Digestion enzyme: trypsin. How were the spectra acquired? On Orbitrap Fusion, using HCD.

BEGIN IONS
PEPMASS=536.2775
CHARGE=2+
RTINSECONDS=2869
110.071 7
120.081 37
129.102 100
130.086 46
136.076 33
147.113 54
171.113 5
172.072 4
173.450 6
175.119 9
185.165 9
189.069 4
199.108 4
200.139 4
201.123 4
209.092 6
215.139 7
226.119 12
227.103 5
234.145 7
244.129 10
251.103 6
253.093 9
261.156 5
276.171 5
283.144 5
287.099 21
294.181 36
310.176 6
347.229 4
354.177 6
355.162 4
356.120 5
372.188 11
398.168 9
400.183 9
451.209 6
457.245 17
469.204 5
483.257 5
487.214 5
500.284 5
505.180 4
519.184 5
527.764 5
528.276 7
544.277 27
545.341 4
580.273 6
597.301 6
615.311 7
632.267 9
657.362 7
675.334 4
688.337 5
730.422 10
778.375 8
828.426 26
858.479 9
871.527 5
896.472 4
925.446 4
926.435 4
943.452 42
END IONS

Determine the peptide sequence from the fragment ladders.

The precursor at m/z 536.2775, charge 2+, has a neutral mass of 1070.540 Da.

y series from the C-terminal end, starting value H2O + H+ (19.018):
y1 147.113: +128.095 = K
y2 294.181: +147.068 = F
y3 457.245: +163.064 = Y
y4 544.277: +87.032 = S
y5 657.362: +113.085 = L/I
y7 828.426: +171.064 = a gap consistent with G + N
y8 943.452: +115.026 = perhaps D
MH+ minus the last y ion: 128.10 = K

In the b series, reading runs from the N-terminus and begins at a proton (1.007):
b2 244.129: +243.122 = a gap consistent with D + K, or R + S
b(n) 528.276: +284.147 = a gap consistent with F + H, or Q + R
b(n) 615.311: +87.035 = S
b(n) 778.375: +163.064 = Y
b(n) 925.446: +147.071 = F
MH+ - H2O - last b ion: 128.09 = K

Sequence with mass gaps: K<115.026><171.064>LSYFK. Mass does not tell L from I, so L stands for either.

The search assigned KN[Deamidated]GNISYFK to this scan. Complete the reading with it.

Gap 115.026 -> N[Deamidated] (115.027)
Gap 171.064 -> GN (171.064)
Total: 1070.540 Da calculated, 1070.540 Da from the precursor.

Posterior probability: 0.99
Peak annotations: {"129.102": "y_1-H2O", "147.113": "y_1", "130.086": "y_1-NH3", "943.452": "y_8", "120.081": "imm(F)", "294.181": "y_2", "136.076": "imm(Y)", "544.277": "y_4", "828.426": "y_7", "287.099": "internal N[Deamidated]GN", "457.245": "y_3", "226.119": "b_2-H2O", "372.188": "internal GNIS", "244.129": "b_2", "398.168": "b_4-NH3", "400.183": "internal N[Deamidated]GNI", "778.375": "b_7", "528.276": "b_5", "615.311": "b_6", "657.362": "y_5", "597.301": "b_6-H2O", "251.103": "internal SY", "276.171": "y_2-H2O", "227.103": "b_2-NH3", "527.764": "precursor-NH3 2+", "500.284": "a_5", "926.435": "y_8-NH3", "172.072": "internal GN", "925.446": "b_8", "201.123": "internal IS"}